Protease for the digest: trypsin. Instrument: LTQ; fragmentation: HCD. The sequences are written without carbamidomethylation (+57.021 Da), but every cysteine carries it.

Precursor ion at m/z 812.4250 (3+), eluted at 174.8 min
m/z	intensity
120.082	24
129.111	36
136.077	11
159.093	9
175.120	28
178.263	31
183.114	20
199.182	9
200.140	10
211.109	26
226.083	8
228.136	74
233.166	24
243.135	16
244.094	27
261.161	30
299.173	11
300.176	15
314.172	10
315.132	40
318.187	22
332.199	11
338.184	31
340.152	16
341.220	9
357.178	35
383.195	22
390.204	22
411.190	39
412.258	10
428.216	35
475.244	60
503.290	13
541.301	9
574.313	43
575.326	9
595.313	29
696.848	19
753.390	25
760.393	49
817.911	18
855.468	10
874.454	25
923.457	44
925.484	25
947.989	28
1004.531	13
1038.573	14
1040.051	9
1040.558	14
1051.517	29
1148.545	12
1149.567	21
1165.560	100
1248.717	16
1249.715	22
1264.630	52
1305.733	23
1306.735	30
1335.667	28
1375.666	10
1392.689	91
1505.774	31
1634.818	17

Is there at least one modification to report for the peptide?
None.

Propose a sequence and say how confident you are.
LNEALFLELGAVNQYWVHYR
Conf.: 0.99
Alternative assignments: -

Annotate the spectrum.
y1 = 175.120 | y2 = 338.184 | y3 = 475.244 | y4 = 574.313 | y5 = 760.393 | y6 = 923.457 | y7 = 1051.517 | y8 = 1165.560 | y9 = 1264.630 | y10 = 1335.667 | y11 = 1392.689 | y11^2 = 696.848 | y12 = 1505.774 | y12^2 = 753.390 | y13 = 1634.818 | y13^2 = 817.911 | y14^2 = 874.454 | y15^2 = 947.989 | y16^2 = 1004.531 | y17^2 = 1040.051 | b2 = 228.136 | b3 = 357.178 | b4 = 428.216 | b5 = 541.301 | y11-17 = 1375.666 | b2-17 = 211.109 | b3-17 = 340.152 | b4-17 = 411.190 | a2 = 200.140 | NE-18 internal = 226.083 | LF-28 internal = 233.166 | LE internal = 243.135 | NE internal = 244.094 | LF internal = 261.161 | EAL internal = 314.172 | NEA internal = 315.132 | ALF internal = 332.199 | LGAV internal = 341.220 | FLE internal = 390.204 | LFLE internal = 503.290 | immonium F = 120.082 | immonium Y = 136.077 | immonium W = 159.093 | y17^2 isotope = 1040.558